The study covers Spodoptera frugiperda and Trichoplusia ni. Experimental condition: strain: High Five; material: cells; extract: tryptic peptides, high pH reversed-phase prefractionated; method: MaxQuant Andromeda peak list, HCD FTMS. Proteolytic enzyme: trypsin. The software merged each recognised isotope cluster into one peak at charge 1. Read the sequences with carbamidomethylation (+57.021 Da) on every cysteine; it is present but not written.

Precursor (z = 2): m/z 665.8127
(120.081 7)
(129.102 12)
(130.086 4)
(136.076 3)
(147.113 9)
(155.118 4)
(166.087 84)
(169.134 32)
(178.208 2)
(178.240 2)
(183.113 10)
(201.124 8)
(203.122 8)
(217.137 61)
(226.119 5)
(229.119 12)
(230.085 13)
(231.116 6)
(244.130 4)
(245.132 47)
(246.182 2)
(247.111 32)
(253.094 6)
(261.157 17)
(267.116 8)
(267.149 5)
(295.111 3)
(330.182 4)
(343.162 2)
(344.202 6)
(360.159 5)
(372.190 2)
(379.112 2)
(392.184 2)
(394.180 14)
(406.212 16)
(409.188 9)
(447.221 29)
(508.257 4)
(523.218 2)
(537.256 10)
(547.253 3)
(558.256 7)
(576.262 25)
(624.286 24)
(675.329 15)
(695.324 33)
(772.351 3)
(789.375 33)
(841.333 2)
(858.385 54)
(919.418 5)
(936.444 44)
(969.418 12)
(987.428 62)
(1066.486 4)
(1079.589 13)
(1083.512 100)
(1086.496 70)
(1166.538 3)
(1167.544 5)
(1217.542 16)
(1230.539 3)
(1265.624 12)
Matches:
#1 IMVEYASMCVK (prob. 99%)
Monoisotopic mass: 1329.6131 Da
Share of listed intensity explained: 46%
Backbone bonds with an ion: 10 of 10
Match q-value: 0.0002
Observed mass: 1329.611 Da
Residues the ladder does not order: none
Fragment assignments:
147.113  y1
246.182  y2
406.212  y3
537.256  y4
624.286  y5
695.324  y6
858.385  y7
987.428  y8
1086.496  y9
1217.542  y10
245.132  b2
344.202  b3
129.102  y1-H2O
130.086  y1-NH3
969.418  y8-H2O
217.137  a2
201.124  VE-CO internal
203.122  MV-CO internal
229.119  VE internal
231.116  MV internal
360.159  MVE internal
379.112  SMC internal
392.184  VEY internal
136.076  imm(Y)
Another precursor seems to contribute: VM(ox)FFNVEGENK [z=2] - b2 247.111, y2 261.157, b3 394.180, y4 447.221, y5 576.262, y6 675.329, y7 789.375, y8 936.444, y9 1083.512